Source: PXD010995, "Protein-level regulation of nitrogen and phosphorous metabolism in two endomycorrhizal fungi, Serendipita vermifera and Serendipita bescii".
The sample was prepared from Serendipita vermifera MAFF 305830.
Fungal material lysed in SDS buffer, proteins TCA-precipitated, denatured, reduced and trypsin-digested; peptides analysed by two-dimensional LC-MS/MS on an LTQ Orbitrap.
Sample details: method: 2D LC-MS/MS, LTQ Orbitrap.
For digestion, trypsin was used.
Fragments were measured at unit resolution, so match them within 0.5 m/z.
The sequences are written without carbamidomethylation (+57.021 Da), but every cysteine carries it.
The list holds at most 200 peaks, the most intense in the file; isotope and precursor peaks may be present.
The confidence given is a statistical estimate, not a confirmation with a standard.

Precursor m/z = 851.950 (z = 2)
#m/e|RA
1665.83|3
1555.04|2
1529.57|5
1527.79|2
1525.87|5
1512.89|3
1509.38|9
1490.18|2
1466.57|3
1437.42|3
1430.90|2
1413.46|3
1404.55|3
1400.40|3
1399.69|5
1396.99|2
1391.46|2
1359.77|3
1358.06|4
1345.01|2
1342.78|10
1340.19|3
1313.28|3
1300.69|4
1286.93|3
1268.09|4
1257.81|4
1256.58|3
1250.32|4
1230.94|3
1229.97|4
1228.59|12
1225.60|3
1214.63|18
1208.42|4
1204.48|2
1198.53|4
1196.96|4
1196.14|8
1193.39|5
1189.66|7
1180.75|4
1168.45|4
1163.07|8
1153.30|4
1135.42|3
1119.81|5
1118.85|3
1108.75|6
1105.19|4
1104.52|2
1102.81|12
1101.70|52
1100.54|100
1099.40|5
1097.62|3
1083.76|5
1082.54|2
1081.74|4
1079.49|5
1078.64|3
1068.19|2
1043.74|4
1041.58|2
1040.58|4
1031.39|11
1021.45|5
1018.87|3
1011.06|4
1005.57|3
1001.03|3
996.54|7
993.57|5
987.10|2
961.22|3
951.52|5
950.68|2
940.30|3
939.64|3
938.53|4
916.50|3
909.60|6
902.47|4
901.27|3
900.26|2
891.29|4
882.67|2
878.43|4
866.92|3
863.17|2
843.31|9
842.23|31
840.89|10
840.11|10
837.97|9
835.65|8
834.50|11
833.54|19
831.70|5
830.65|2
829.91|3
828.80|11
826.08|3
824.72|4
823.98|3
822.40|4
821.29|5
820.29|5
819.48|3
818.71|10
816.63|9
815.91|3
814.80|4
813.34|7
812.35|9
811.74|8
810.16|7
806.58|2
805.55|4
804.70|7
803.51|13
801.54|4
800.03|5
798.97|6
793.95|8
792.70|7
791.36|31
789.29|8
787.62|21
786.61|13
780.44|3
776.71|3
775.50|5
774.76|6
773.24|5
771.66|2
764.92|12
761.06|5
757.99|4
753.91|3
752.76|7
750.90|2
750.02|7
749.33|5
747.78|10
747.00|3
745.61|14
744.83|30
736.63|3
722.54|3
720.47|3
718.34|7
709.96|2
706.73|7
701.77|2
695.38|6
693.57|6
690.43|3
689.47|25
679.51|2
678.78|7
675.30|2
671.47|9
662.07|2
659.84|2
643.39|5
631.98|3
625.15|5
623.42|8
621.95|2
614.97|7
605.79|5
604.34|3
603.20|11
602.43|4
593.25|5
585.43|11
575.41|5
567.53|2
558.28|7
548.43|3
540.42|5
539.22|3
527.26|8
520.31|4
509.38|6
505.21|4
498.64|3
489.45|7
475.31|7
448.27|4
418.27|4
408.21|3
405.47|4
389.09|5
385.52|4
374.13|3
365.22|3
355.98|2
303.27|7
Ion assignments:
418.27,y4
489.45,y5
602.43,y6
689.47,y7
803.51,y8
1100.54,y11
1228.59,y12
744.83,y14++
475.31,b4
603.20,b5
787.62,b7
1214.63,b11
1342.78,b13
671.47,y7-H2O
786.61,y8-NH3
996.54,b9-H2O
585.43,b5-H2O or y6-NH3
604.34,b5 isotope
690.43,y7 isotope
804.70,y8 isotope
1101.70,y11 isotope
Peptide: TIMEQPSLNSIAGSVR, probability 99%
PTMs: none
Chemical formula: C71H123N21O25S
Explained intensity: 29%
Cleavages seen: 10 of 15
From protein: Neutral ceramidase (M408DRAFT_328112, A0A0C2WWR4)
Location: 337-352